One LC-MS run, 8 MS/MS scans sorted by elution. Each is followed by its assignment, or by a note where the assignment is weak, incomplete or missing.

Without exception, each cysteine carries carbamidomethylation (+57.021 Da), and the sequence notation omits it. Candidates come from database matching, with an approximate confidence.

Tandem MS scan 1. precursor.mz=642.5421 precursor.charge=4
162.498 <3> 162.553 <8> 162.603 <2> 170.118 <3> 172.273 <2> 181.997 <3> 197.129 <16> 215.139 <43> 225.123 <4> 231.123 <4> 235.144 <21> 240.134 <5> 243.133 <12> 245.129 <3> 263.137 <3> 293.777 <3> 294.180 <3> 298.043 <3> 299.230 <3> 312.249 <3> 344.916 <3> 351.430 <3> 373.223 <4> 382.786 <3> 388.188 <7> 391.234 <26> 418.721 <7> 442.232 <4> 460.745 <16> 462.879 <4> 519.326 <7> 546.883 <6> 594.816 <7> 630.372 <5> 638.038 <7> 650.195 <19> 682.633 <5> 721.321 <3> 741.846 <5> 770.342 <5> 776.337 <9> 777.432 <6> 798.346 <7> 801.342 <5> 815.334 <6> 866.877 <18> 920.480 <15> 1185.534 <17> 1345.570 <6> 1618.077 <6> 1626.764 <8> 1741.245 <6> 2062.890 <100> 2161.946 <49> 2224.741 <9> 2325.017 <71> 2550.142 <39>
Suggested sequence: ELYVSDKHGSDEDGDGSEQKPFK
Confidence: fairly high
Alternatives: nothing close
Theoretical neutral mass: 2566.1460 Da
Annotation:
mz,ion
2062.890,y19
2325.017,y21
2161.946,y20
215.139,a2
391.234,y3
235.144,internal YV-CO
866.877,y16^2
460.745,y8^2
920.480,y8
243.133,b2
388.188,b3-H2O
798.346,y15^2
519.326,y4
638.038,prec-H2O^4
815.334,b15-H2O^2
225.123,b2-H2O
373.223,y3-H2O
245.129,internal PF
294.180,y2
721.321,y20^3
263.137,internal YV

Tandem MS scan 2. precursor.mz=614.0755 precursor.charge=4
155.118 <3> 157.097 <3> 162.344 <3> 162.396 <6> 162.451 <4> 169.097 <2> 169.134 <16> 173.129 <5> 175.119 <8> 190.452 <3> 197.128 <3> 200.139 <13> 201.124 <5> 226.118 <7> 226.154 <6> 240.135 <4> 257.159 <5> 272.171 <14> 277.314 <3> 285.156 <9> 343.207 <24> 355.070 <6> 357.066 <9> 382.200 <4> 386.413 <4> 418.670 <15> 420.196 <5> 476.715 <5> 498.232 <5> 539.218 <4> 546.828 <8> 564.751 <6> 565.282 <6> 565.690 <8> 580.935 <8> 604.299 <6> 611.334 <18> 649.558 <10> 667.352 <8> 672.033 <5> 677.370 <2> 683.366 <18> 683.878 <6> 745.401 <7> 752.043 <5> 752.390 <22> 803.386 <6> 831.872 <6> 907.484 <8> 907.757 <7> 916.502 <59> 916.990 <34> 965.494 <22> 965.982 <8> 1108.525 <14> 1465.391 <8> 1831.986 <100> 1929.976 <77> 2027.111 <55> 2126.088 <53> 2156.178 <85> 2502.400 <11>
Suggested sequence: AKGAPVPSGPKPFAARPTAAAS(ph)PAR
Confidence: fairly high
Alternatives: nothing close
Theoretical neutral mass: 2452.2740 Da
Annotation:
mz,ion
1831.986,y19-H3PO4
2156.178,y23-H3PO4
1929.976,y19
916.502,y19-H3PO4^2
2126.088,y21
343.207,y3
965.494,y19^2
683.366,y14-H3PO4^2
169.134,internal PV-CO
200.139,b2
175.119,y1
226.118,internal GAP
226.154,internal PK
752.043,y23^3
257.159,b3
240.135,b3-NH3
197.128,internal PV
169.097,internal AP

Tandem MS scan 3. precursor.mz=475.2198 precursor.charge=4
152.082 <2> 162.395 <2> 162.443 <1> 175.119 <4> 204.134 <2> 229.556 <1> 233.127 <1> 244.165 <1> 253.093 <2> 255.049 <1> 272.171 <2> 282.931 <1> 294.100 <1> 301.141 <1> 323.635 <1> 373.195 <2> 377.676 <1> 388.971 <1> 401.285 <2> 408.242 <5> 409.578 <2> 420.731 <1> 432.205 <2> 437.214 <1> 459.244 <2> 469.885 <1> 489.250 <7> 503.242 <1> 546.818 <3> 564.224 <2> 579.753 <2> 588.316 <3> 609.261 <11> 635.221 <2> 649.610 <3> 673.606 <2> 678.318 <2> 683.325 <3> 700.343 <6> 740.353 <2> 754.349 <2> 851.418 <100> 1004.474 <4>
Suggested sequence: KPCS(ph)LDIHLHNACPR
Confidence: fairly high
Alternatives: nothing close
Theoretical neutral mass: 1896.8488 Da
Annotation:
mz,ion
175.119,y1
1004.474,y8
683.325,b6-H3PO4
754.349,y6
272.171,y2
373.195,y9^3
432.205,y3
377.676,y6^2
503.242,y4

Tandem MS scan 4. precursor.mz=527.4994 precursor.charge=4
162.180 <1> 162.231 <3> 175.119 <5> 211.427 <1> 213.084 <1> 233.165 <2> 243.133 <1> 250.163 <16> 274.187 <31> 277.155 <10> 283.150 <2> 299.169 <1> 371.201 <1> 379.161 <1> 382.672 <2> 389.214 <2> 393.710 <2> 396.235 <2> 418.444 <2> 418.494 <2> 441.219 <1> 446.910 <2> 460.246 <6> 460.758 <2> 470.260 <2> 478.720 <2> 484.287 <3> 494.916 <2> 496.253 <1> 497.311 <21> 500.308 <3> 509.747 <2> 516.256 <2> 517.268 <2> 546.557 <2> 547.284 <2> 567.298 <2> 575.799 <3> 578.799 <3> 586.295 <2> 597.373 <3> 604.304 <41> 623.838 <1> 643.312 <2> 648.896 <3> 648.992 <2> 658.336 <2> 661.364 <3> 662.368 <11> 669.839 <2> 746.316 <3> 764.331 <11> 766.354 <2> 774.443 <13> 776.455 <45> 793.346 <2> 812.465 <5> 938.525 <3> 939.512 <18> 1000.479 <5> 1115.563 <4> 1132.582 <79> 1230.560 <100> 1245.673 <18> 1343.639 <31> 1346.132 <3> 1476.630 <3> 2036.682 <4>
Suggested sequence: RGS(ph)LPSRPSPDLCGSADVR
Confidence: low
Alternatives: RGSLPS(ph)RPSPDLCGSADVR [very low]; RGSLPSRPS(ph)PDLCGSADVR [very low]
Annotation for the first candidate:
mz,ion
1230.560,b11
1132.582,b11-H3PO4
604.304,y6
274.187,y2
1343.639,b12
1245.673,b12-H3PO4
764.331,y7
460.246,y4
1000.479,b9-H2O
175.119,y1
746.316,y7-H2O
509.747,b9^2
283.150,b3-H3PO4
460.758,b9-H3PO4^2
396.235,b4-H3PO4
389.214,y3
547.284,y5
586.295,y6-H2O
382.672,y7^2
371.201,y3-H2O
213.084,internal PD

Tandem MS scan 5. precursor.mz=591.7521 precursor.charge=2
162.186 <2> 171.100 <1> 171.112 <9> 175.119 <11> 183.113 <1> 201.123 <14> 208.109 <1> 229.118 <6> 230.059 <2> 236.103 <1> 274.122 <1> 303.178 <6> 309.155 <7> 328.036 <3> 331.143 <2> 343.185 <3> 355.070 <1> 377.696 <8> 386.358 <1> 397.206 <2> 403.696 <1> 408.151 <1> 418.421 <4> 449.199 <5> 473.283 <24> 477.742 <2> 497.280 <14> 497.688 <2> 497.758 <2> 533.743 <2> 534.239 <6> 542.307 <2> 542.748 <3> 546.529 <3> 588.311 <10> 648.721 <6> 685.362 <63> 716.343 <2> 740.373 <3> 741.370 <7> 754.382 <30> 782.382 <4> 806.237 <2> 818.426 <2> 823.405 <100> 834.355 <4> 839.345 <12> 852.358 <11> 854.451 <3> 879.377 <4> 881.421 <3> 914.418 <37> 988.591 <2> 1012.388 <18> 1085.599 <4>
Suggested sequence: GLCS(ph)PDGLQR
Confidence: high
Alternatives: nothing close
Theoretical neutral mass: 1181.4900 Da
Annotation:
mz,ion
685.362,y6
914.418,y8-H3PO4
754.382,y7-H3PO4
473.283,y4
1012.388,y8
852.358,y7
175.119,y1
588.311,y5
171.112,b2
377.696,y7-H3PO4^2
303.178,y2
834.355,y7-H2O
328.036,internal CS(ph)
343.185,y6^2
331.143,b3
497.688,y8-H2O^2
274.122,internal LC

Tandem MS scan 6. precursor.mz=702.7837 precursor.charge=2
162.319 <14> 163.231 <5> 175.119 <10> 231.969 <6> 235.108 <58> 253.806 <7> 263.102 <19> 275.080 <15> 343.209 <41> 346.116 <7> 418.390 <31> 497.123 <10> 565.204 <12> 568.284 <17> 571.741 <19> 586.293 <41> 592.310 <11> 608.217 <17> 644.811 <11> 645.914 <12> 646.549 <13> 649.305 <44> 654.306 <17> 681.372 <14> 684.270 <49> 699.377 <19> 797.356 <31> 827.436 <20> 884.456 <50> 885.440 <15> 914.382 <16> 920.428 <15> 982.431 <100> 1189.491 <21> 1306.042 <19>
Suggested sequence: DFCGGALSSS(ph)PAR
Confidence: fairly high
Alternatives: DFCGGALSS(ph)SPAR [very low]
Theoretical neutral mass: 1403.5541 Da
Annotation for the first candidate:
mz,ion
982.431,y10
235.108,a2
884.456,y10-H3PO4
684.270,y6
343.209,y3
586.293,y6-H3PO4
797.356,y7
827.436,y9-H3PO4
571.741,y11^2
699.377,y7-H3PO4
263.102,b2
608.217,b6
275.080,internal CGG
175.119,y1
346.116,internal CGGA

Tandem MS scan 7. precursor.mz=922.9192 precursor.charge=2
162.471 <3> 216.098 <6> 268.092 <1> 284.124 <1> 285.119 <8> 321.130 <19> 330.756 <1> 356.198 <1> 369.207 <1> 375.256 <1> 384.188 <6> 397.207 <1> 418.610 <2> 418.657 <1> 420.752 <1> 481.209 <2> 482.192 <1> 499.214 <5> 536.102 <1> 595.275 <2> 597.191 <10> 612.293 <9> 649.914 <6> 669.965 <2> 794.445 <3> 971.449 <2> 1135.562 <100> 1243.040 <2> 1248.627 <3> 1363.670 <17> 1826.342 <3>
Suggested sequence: SQS(ph)VDIPDEGYAGSLVK
Confidence: fairly high
Alternatives: S(ph)QSVDIPDEGYAGSLVK [very low]
Theoretical neutral mass: 1843.8241 Da
Annotation for the first candidate:
mz,ion
1135.562,y11
1363.670,y13
597.191,b5
612.293,b6-H3PO4
285.119,b3-H3PO4
216.098,b2
384.188,b4-H3PO4
499.214,b5-H3PO4
794.445,y8

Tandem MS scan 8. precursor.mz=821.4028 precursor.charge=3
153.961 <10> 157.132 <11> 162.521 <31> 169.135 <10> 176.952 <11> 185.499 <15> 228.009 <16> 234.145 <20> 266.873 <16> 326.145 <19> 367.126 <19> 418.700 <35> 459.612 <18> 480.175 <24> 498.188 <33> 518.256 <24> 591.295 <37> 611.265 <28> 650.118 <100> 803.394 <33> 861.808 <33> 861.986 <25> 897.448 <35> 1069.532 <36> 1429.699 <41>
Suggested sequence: TSHMDVLIHFEEGVLYEIDSK
Confidence: low
Alternatives: nothing close
Annotation:
mz,ion
591.295,y5
897.448,b8
234.145,y2
326.145,b3

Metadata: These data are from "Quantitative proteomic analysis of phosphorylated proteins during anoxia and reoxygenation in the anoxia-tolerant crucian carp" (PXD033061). Organism(s): Carassius carassius. Sample conditions: material: brain; extract: phosphopeptides (TiO2 enrichment). Proteins were digested with trypsin. Run on Q Exactive.